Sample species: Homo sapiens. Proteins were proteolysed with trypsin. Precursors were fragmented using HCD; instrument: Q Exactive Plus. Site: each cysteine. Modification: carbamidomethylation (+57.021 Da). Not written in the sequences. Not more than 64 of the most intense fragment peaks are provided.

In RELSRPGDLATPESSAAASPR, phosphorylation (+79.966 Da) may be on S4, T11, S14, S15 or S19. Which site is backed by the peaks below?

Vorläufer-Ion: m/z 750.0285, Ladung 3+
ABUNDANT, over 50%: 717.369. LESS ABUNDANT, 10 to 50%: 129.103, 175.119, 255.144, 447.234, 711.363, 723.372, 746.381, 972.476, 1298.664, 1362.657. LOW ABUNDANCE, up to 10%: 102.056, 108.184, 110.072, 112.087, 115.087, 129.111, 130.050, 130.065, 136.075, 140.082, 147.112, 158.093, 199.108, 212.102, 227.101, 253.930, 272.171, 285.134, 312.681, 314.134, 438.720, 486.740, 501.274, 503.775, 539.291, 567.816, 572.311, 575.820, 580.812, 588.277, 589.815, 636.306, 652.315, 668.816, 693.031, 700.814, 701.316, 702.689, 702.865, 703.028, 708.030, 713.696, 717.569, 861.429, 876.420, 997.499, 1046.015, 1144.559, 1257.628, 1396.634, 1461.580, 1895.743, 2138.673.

The site turns out to be S4: RELS[+79.9663]RPGDLATPESSAAASPR. On the basis of b10^2 at 588.277, y12 at 1144.559 and y13 at 1257.628, the site that fits is S4, not T11. Modification at S4 explains y10^2 at 486.740, y10 at 972.476 and y13 at 1257.628; modification at S14 does not. Ion(s) y10^2 at 486.740, y10 at 972.476 and y13 at 1257.628: match for S4, no match for S15.

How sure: very high
Fragment matches: {"E immonium": 102.06, "R-17 immonium": 112.09, "y1-17": 158.09, "y1": 175.12, "internal-TP": 199.11, "internal-PE": 227.10, "y2-17": 255.14, "y2": 272.17, "b5-98^2": 312.68, "internal-PES": 314.13, "b8-98^2": 447.23, "y10^2": 486.74, "y5": 501.27, "b9-98^2": 503.78, "b10-98^2": 539.29, "y6": 572.31, "b10^2": 588.28, "b11-98^2": 589.82, "b13-98^2": 702.87, "precursor-98^3": 717.37, "y8": 746.38, "b7": 876.42, "y10": 972.48, "y20-98^2": 997.50, "y12": 1144.56, "y13": 1257.63}